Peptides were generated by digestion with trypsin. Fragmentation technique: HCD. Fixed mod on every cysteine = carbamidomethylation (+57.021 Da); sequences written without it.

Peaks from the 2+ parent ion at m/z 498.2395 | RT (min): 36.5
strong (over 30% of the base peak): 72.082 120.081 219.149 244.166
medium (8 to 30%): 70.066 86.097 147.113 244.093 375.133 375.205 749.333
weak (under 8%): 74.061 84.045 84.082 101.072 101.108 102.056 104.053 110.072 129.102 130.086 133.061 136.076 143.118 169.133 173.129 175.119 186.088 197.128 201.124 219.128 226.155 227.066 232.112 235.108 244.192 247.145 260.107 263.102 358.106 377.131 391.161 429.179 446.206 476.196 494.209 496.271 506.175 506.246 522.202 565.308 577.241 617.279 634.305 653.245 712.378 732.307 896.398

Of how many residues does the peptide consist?
8 residues in total.

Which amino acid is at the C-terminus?
Lysine, K.

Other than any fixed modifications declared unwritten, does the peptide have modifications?
No, none to report.

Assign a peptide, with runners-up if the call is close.
  VFDQMMPK (prob. 99%)

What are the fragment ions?
147.113 y1
244.166 y2
375.205 y3
506.246 y4
634.305 y5
749.333 y6
896.398 y7
247.145 b2
129.102 y1-H2O
130.086 y1-NH3
226.155 y2-H2O
617.279 y5-NH3
732.307 y6-NH3
219.149 a2
232.112 int(QM-CO)
235.108 int(FD-CO)
244.093 int(DQ)
260.107 int(QM)
263.102 int(FD)
375.133 int(DQM)
391.161 int(FDQ)
506.175 int(DQMM)
522.202 int(FDQM)
70.066 P immonium
72.082 V immonium
84.045 Q-NH3 immonium
84.082 K-NH3 immonium
101.072 Q immonium
101.108 K immonium
104.053 M immonium
120.081 F immonium

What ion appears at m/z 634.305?
The ion y5 accounts for m/z 634.305: the last 5 residues (QMMPK), charge 1+.